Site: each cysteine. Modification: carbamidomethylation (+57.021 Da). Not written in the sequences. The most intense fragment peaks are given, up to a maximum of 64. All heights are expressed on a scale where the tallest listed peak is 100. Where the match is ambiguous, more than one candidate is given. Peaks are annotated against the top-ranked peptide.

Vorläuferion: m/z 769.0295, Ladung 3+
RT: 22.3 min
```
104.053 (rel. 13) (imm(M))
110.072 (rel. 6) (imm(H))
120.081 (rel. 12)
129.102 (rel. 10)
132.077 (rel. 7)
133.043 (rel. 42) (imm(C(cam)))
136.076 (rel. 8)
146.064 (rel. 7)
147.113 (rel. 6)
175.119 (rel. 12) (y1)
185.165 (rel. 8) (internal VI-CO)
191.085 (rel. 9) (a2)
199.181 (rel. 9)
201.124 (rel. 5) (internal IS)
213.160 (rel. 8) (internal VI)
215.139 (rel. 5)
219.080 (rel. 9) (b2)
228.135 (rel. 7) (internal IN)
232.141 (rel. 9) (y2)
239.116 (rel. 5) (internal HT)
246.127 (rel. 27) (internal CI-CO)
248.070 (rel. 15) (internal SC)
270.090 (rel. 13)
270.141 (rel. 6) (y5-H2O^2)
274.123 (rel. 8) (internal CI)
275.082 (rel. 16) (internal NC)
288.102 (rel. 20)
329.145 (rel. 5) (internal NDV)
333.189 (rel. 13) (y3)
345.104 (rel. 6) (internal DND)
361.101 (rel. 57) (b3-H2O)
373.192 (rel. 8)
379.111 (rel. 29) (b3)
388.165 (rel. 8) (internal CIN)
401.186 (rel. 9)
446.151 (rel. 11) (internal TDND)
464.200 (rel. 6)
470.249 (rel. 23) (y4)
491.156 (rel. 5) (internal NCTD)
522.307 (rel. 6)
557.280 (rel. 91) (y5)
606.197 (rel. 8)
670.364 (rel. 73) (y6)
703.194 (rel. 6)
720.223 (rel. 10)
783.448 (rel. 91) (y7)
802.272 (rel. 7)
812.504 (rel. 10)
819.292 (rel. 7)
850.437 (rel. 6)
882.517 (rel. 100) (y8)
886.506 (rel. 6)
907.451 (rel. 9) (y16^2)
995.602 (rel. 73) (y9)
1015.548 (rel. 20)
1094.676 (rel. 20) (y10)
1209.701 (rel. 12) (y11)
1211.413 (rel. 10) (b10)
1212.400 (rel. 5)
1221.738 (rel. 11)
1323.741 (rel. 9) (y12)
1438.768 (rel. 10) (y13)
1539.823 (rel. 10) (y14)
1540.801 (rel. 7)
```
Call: MSCINCTDNDVIVLISHTGR, 99%
Formula: C93H157N29O33S3
Calculated monoisotopic mass: 2304.0661 Da
Backbone bonds with an ion: 17 of 19
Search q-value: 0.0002
Organism: Vibrio cholerae
Residues the ladder does not order: M1-S2, N5-C6

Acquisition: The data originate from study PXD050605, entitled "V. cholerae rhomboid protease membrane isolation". Source species: Vibrio cholerae O1 biovar El Tor str. N16961. Experimental condition: strain: N16961; material: membrane fraction; fraction: gel band 10. The digestion used trypsin. Which instrument? Orbitrap Fusion Lumos.